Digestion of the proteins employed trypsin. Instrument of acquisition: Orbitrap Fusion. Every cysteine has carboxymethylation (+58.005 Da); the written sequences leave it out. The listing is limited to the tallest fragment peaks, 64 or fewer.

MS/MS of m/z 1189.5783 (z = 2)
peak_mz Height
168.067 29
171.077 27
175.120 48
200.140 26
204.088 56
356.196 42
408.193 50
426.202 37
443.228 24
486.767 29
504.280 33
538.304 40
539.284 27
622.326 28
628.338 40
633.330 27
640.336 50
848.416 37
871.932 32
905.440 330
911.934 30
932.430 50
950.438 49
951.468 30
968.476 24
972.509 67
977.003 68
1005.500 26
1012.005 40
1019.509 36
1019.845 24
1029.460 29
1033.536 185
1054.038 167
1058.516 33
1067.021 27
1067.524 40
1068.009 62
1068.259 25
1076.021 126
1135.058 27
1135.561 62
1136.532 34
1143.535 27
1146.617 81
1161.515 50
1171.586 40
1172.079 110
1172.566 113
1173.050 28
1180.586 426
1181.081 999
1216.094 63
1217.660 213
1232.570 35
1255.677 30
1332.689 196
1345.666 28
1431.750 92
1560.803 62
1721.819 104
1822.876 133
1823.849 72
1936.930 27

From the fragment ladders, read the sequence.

Precursor neutral mass is 2377.142 Da (m/z 1189.5783, charge state 2+).

The y ions, taken from the C-terminus, build up from water plus a proton (19.018):
y1 175.120: +156.102 = R
y? 504.280: +329.160 = an unresolved gap
y? 633.330: +129.050 = E
y? 848.416: +215.086 = a gap that could be N + T, or Q + S
y? 905.440: +57.024 = G
y? 1033.536: +128.096 = K
y? 1146.617: +113.081 = L/I
y? 1217.660: +71.043 = A
y? 1332.689: +115.029 = D
y? 1431.750: +99.061 = V
y? 1560.803: +129.053 = E
y? 1721.819: +161.016 = C(+58.01)
y? 1822.876: +101.057 = T
From the last y ion to the intact peptide (MH+): 555.27 = an unresolved gap

From the N-terminus, the b series, with one proton (1.007) as its origin:
b? 356.196: +355.189 = an unresolved gap
b? 443.228: +87.032 = S
b? 1161.515: +718.287 = an unresolved gap
b? 1232.570: +71.055 = A

Given the precursor mass, the b ion at 443.228 and the y ion at 1822.876 break bonds that are 113.05 apart: L/I

So far the sequence reads [355.189 Da]SLTCEVDALKG[215.086 Da]E[329.160 Da]R, with masses in place of the unread parts. L stands for leucine or isoleucine, which have the same mass.

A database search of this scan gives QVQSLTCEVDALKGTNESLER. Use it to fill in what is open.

QVQ accounts for the 355.189 gap (calc. 355.186).
TN accounts for the 215.086 gap (calc. 215.091).
SLE accounts for the 329.160 gap (calc. 329.159).
Its calculated mass is 2377.143 Da, and the precursor gives 2377.142.

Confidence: almost certain, 99%
Ions assigned: y1 at 175.12, y4 at 504.28, y5 at 633.33, y7 at 848.42, y8 at 905.44, y9 at 1033.54, y10 at 1146.62, y11 at 1217.66, y12 at 1332.69, y13 at 1431.75, y14 at 1560.80, y15 at 1721.82, y16 at 1822.88, y16 2+ at 911.93, y17 2+ at 968.48, y18 2+ at 1012.01, y19 2+ at 1076.02, b3 at 356.20, b4 at 443.23, b10 at 1161.52, b11 at 1232.57, y19-H2O 2+ at 1067.02, y19-NH3 2+ at 1067.52, b4-NH3 at 426.20, b5-H2O at 538.30, b5-NH3 at 539.28, b6-NH3 at 640.34, b9-NH3 at 1029.46, a2 at 200.14, prec-H2O 2+ at 1180.59, prec-NH3 2+ at 1181.08